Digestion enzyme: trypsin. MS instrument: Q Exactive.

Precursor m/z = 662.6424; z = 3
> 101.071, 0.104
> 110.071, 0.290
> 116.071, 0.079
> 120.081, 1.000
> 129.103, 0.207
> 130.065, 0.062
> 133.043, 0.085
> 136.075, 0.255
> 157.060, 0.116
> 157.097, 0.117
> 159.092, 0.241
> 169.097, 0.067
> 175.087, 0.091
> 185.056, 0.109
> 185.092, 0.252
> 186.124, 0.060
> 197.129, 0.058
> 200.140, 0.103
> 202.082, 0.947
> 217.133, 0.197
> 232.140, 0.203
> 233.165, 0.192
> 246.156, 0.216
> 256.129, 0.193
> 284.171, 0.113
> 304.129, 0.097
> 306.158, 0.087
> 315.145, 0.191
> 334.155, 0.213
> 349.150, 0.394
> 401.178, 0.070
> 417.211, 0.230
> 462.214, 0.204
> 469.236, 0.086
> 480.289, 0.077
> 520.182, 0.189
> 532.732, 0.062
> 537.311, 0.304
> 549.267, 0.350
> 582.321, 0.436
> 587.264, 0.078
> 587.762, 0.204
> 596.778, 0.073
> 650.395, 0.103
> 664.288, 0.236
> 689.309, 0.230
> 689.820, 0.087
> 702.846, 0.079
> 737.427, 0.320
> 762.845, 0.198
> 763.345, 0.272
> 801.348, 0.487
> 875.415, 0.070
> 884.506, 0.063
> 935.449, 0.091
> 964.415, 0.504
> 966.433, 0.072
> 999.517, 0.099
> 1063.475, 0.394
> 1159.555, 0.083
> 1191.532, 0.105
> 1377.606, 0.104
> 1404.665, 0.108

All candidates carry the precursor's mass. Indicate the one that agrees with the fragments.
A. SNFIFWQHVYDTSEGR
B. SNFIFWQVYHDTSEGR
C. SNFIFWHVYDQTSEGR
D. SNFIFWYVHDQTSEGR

The answer is SNFIFWQVYHDTSEGR, option B. Compare the matched b and y ions: 11 for A, 13 for B, 8 for C and 8 for D.

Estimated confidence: confident, 99%
Ion assignments: 101.071 (immonium Q); 110.071 (immonium H); 120.081 (immonium F); 136.075 (immonium Y); 159.092 (immonium W); 185.056 (b2-NH3); 202.082 (b2); 232.140 (y2); 306.158 (internal FW-CO); 315.145 (internal WQ); 334.155 (internal FW); 349.150 (b3); 401.178 (y7++); 462.214 (internal FWQ); 549.267 (y5); 587.264 (y10-H2O++); 587.762 (y10-NH3++); 664.288 (y6); 689.309 (y11++); 762.845 (y12++); 763.345 (y12++ 13C); 801.348 (y7); 964.415 (y8); 1063.475 (y9); 1191.532 (y10); 1377.606 (y11)
Apparently also in the isolation window: SPAVNIPFC(+57.02)DFSIGPVHK, 3+, precursor 662.34. Ions: 185.092 (b2); 256.129 (b3); 284.171 (y2); 469.236 (b5); 480.289 (y4); 537.311 (y5); 582.321 (b6); 650.395 (y6); 737.427 (y7); 999.517 (y9); 1159.555 (y10)